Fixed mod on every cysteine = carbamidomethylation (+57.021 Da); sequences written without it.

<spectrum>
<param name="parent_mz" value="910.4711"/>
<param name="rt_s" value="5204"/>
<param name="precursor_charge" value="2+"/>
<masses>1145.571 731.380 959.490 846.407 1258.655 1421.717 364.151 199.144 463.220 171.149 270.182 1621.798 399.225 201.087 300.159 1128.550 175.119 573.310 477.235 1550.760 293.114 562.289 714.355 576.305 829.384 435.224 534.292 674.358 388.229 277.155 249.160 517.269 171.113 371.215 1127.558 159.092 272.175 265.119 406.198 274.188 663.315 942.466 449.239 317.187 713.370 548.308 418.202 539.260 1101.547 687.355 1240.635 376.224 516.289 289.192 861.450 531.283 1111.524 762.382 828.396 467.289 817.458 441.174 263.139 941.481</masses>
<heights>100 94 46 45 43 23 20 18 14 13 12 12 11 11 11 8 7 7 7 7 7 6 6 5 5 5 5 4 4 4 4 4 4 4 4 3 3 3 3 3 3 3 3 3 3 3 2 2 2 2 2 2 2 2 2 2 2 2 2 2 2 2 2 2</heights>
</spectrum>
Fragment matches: [(175.12, "y_1 +R"), (274.19, "y_2 +V"), (388.23, "y_3 +N"), (516.29, "y_4 +Q"), (573.31, "y_5 +G"), (674.36, "y_6 +T"), (731.38, "y_7 +G"), (846.41, "y_8 +D"), (959.49, "y_9 +I"), (1145.57, "y_10 +W"), (1258.66, "y_11 +I"), (1421.72, "y_12 +Y"), (1550.76, "y_13 +E"), (1621.80, "y_14 +A"), (199.14, "b_2 +VV"), (270.18, "b_3 +A"), (399.23, "b_4 +E"), (562.29, "b_5 +Y"), (861.45, "b_7 +IW"), (713.37, "y_7-H2O"), (714.36, "y_7-NH3"), (828.40, "y_8-H2O"), (829.38, "y_8-NH3"), (941.48, "y_9-H2O"), (942.47, "y_9-NH3"), (1127.56, "y_10-H2O"), (1128.55, "y_10-NH3"), (1240.64, "y_11-H2O"), (171.15, "a_2"), (534.29, "a_5"), (171.11, "int VA"), (201.09, "int AE"), (249.16, "int YI-CO"), (265.12, "int EY-CO"), (277.16, "int YI"), (293.11, "int EY"), (364.15, "int AEY"), (406.20, "int EYI"), (463.22, "int VAEY"), (477.24, "int AEYI"), (159.09, "Imm-W")]
Possible sequences:
* VVAEYIWIDGTGQNVR | 99%
Modifications: none | Calculated mass: 1818.9264 Da | Precursor error: +0.7 ppm | Explained intensity: 89% | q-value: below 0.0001 | Protein match: Glutamine synthetase (g.12758, A0A1B6FKB6) | Position in protein: 57-72 | Residues whose order the peaks leave open: none

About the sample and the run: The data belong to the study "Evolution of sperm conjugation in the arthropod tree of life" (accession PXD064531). Sample details: organism: Cuerna striata; material: spermatostyles (pooled from several males); extract: SDS-PAGE gel slice, in-gel tryptic digest; fraction: gel slice 2. Enzyme used for proteolysis: trypsin. Note that the instrument was Orbitrap Fusion Lumos.